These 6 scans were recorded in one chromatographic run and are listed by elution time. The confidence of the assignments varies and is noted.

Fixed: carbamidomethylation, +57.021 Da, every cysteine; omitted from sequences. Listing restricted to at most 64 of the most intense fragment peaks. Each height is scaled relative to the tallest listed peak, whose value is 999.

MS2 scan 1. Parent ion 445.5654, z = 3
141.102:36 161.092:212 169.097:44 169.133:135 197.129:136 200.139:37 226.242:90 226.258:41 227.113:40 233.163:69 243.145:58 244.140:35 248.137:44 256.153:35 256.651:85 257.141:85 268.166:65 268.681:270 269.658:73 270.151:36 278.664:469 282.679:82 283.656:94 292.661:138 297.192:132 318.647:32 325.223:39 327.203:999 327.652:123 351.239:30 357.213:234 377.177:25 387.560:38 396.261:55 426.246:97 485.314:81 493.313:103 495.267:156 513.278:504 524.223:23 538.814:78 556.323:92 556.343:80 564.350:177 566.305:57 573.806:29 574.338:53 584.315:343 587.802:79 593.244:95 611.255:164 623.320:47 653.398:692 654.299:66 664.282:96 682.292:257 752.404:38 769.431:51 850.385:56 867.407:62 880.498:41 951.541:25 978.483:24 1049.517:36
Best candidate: SRLS(+79.97)SAPAKPVAA
Confidence: 0.80
Competing matches: S(+79.97)RLSSAPAKPVAA, probability 0.20
Measured neutral mass: 1333.674 Da
Fragment ions, assuming the first: AP-CO internal (141.102), y_2 (161.092), AP internal (169.097), PV-CO internal (169.133), PV internal (197.129), AK internal (200.139), b_2-NH3 (227.113), b_2 (244.140), b_5-H3PO4^2+ (257.141), PVA internal (268.166), b_6-H3PO4^2+ (292.661), PAK internal (297.192), KPV internal (325.223), y_7^2+ (327.203), y_4 (357.213), AKPV internal (396.261), b_4-H3PO4 (426.246), PAKPV internal (493.313), b_5-H3PO4 (513.278), b_4 (524.223), b_11-H3PO4^2+ (538.814), y_6 (556.343), PAKPVA internal (564.350), b_12-H3PO4^2+ (574.338), b_6-H3PO4 (584.315), b_11^2+ (587.802), b_5-H2O (593.244), b_5 (611.255), b_12^2+ (623.320), y_7 (653.398), a_6 (654.299), b_6-H2O (664.282), b_6 (682.292), b_8-H3PO4 (752.404), b_8 (850.385), b_9-H3PO4 (880.498), b_9 (978.483)

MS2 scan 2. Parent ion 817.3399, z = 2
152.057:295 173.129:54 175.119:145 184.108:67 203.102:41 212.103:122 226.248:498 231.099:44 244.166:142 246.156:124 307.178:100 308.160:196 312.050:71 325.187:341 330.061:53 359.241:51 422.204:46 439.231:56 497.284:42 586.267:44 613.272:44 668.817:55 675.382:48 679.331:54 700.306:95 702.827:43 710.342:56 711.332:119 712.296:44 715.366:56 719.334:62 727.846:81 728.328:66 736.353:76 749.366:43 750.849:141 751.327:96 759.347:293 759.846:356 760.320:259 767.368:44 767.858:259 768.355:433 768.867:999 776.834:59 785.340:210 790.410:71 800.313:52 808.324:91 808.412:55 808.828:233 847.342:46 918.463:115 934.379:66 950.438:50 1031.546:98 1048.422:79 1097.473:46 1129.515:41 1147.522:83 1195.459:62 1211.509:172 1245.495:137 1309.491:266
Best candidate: NPINM(+15.99)NSM(+15.99)SSS(+79.97)LAR
Confidence: 0.50
Competing matches: NPINM(+15.99)NSM(+15.99)SS(+79.97)SLAR, probability 0.45
Measured neutral mass: 1632.665 Da
Fragment ions, assuming the first: y_1 (175.119), a_2 (184.108), b_2 (212.103), y_2 (246.156), b_3-H2O (307.178), b_3-NH3 (308.160), b_3 (325.187), y_3 (359.241), b_4-NH3 (422.204), b_4 (439.231), b_5 (586.267), y_5 (613.272), b_6 (700.306), y_13-H3PO4^2+ (711.332), y_7-H3PO4 (749.366), y_13^2+ (760.320), parent-H3PO4^2+ (768.355), parent-CH4SO^2+ (785.340), parent-NH3^2+ (808.828), y_7 (847.342), b_8 (934.379), y_9-H3PO4 (950.438), y_9 (1048.422), y_10-H3PO4 (1097.473), y_10 (1195.459), y_11-H3PO4 (1211.509), y_11-CH4SO (1245.495), y_11 (1309.491)

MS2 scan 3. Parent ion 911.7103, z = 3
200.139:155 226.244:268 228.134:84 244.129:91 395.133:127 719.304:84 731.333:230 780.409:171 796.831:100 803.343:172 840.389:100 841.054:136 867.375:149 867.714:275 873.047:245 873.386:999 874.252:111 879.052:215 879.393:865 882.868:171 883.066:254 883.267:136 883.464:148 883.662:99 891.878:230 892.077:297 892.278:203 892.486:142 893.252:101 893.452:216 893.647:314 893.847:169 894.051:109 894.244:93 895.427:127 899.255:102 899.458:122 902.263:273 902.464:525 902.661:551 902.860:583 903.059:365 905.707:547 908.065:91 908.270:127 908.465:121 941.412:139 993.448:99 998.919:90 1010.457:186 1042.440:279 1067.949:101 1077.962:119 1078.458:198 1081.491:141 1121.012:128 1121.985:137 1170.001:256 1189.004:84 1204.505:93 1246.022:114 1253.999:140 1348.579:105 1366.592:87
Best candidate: QVS(+79.97)PSASDSNSRPLNQSS(+79.97)PSEQDR
Confidence: 0.60
Competing matches: QVS(+79.97)PSASDSNSRPLNQS(+79.97)SPSEQDR, probability 0.25; another sequence or form, probability 0.15
Measured neutral mass: 2732.109 Da
Fragment ions, assuming the first: a_2 (200.139), b_2 (228.134), b_3 (395.133), y_12^2+ (719.304), y_6 (731.333), parent-H3PO4^3+ (879.052), parent-H2O^3+ (905.707), y_16^2+ (941.412), y_18-H3PO4^2+ (993.448), y_17^2+ (998.919), y_18^2+ (1042.440), y_19^2+ (1077.962), y_19^2+ iso1 (1078.458), y_21-H3PO4^2+ (1121.012), y_21^2+ (1170.001), y_22-H3PO4^2+ (1204.505)

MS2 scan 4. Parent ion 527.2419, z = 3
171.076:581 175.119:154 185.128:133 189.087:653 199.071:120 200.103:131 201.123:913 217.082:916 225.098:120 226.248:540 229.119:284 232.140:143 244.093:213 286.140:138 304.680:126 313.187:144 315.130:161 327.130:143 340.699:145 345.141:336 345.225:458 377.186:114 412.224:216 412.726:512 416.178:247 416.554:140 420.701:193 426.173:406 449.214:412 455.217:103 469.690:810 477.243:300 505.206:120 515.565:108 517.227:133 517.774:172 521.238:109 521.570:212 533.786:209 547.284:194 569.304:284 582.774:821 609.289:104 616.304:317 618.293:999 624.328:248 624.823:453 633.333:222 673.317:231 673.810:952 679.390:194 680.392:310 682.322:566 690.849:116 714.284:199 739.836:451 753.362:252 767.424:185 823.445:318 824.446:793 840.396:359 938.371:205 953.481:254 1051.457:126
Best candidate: TDQAILSHS(+79.97)SDLGR
Confidence: 0.99
Elemental formula: C61H103N20O27P; Share of listed intensity explained: 72%; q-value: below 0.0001; Measured neutral mass: 1578.704 Da; Stretches of unproven order: S10-D11
Fragment ions: y_1 (175.119), AI internal (185.128), a_2 (189.087), b_2-H2O (199.071), QA internal (200.103), LS internal (201.123), b_2 (217.082), SH internal (225.098), DL internal (229.119), y_2 (232.140), DQ internal (244.093), DLG internal (286.140), QAI internal (313.187), DQA internal (315.130), b_3-H2O (327.130), b_3 (345.141), y_3 (345.225), y_7-H3PO4^2+ (377.186), b_4 (416.178), y_8-H3PO4^2+ (420.701), y_7^2+ (426.173), y_12^3+ (455.217), y_8^2+ (469.690), y_9-H3PO4^2+ (477.243), b_9^2+ (517.227), parent-H2O^3+ (521.238), parent-NH3^3+ (521.570), y_10-H3PO4^2+ (533.786), y_5 (547.284), y_11-H3PO4^2+ (569.304), y_10^2+ (582.774), y_11-H2O^2+ (609.289), y_6-H3PO4 (616.304), y_11^2+ (618.293), y_12-H3PO4^2+ (633.333), y_12-H2O^2+ (673.317), y_12-NH3^2+ (673.810), y_12^2+ (682.322), y_13-H3PO4^2+ (690.849), y_6 (714.284), y_13^2+ (739.836), y_7-H3PO4 (753.362), y_8-H3PO4 (840.396), y_8 (938.371), y_9-H3PO4 (953.481), y_9 (1051.457)

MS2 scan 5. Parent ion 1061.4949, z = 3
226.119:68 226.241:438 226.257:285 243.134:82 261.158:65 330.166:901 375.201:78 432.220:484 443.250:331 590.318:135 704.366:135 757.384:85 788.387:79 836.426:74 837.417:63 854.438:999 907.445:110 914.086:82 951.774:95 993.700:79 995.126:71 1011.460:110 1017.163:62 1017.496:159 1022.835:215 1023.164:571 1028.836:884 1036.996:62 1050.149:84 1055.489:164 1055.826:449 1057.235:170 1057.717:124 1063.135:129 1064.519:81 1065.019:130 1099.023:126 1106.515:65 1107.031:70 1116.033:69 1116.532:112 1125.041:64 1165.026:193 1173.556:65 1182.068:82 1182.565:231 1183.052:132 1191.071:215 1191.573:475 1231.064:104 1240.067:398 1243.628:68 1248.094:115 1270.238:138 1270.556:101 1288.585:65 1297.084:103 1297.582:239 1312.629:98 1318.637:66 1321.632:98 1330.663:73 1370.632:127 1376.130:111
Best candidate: SLEIFNPSS(+79.97)GKETHGSTSSSSKPPLDGNNK
Confidence: 0.80
Competing matches: SLEIFNPS(+79.97)SGKETHGSTSSSSKPPLDGNNK, probability 0.10
Measured neutral mass: 3181.463 Da
Fragment ions, assuming the first: LE internal (243.134), y_2 (261.158), b_3 (330.166), y_3 (375.201), y_4 (432.220), b_4 (443.250), b_5 (590.318), b_6 (704.366), y_7 (757.384), y_16^2+ (788.387), y_8-H2O (836.426), y_8-NH3 (837.417), y_8 (854.438), y_18^2+ (907.445), y_27^3+ (951.774), parent-H3PO4^3+ (1028.836), parent-H2O^3+ (1055.489), parent-NH3^3+ (1055.826), y_21^2+ (1064.519), y_21^2+ iso1 (1065.019), y_22-H3PO4^2+ (1099.023), b_22-H3PO4^2+ (1116.033), b_22-H3PO4^2+ iso1 (1116.532), b_22^2+ (1165.026), y_24-H3PO4^2+ (1191.071), y_24-H3PO4^2+ iso1 (1191.573), y_24-H2O^2+ (1231.064), y_24^2+ (1240.067), y_12 (1243.628), y_25-H3PO4^2+ (1248.094), y_25-NH3^2+ (1288.585), y_25^2+ (1297.084), y_25^2+ iso1 (1297.582), b_25^2+ (1318.637), y_26-H3PO4^2+ (1321.632), y_13 (1330.663), y_26^2+ (1370.632), b_26^2+ (1376.130)

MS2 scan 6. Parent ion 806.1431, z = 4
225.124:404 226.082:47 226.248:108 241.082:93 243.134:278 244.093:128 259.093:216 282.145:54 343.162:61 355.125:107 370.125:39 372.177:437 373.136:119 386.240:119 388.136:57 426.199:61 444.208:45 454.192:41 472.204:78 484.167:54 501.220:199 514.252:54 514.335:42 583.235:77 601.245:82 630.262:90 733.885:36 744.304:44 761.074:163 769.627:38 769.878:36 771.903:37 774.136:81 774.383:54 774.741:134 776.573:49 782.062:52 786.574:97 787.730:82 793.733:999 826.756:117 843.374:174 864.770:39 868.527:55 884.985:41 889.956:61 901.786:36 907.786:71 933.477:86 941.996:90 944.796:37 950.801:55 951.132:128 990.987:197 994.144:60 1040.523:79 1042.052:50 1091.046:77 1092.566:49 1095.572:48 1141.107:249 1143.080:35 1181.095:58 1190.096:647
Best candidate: (+42.01)-SIEEENVPTTVDSGAADTTVKS(+79.97)PEKKPAAK
Confidence: 0.80
Competing matches: (+42.01)-SIEEENVPTTVDSGAADTT(+79.97)VKSPEKKPAAK, probability 0.10; (+42.01)-SIEEENVPTTVDSGAADT(+79.97)TVKSPEKKPAAK, probability 0.10
Measured neutral mass: 3220.543 Da
Fragment ions, assuming the first: b_2-H2O (225.124), EN-H2O internal (226.082), EE-H2O internal (241.082), b_2 (243.134), EN internal (244.093), EE internal (259.093), ENV internal (343.162), EEN-H2O internal (355.125), EEE-H2O internal (370.125), b_3 (372.177), EEN internal (373.136), y_4 (386.240), EEE internal (388.136), EENV internal (472.204), b_4 (501.220), PTTVD internal (514.252), y_5 (514.335), b_5 (630.262), b_6 (744.304), y_23^3+ (793.733), y_24^3+ (826.756), b_7 (843.374), y_25^3+ (864.770), y_8 (868.527), y_17^2+ (889.956), y_26^3+ (907.786), y_18^2+ (933.477), y_19-H3PO4^2+ (941.996), y_27^3+ (950.801), y_27^3+ iso1 (951.132), y_19^2+ (990.987), y_20^2+ (1040.523), y_21-H3PO4^2+ (1042.052), y_21^2+ (1091.046), y_23-H3PO4^2+ (1141.107), y_23-H2O^2+ (1181.095), y_23^2+ (1190.096)

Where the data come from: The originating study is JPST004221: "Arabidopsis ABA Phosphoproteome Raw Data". Sample origin: Arabidopsis thaliana. Recorded for this sample: strain: Col-0; genotype: wild type; material: shoot; treatment: abscisic acid (ABA); dose: 50 µM; time: 90 min; extract: phosphopeptide enrichment (HAMMOC). The proteins had been digested by trypsin. MS/MS on Q Exactive, fragmentation by HCD.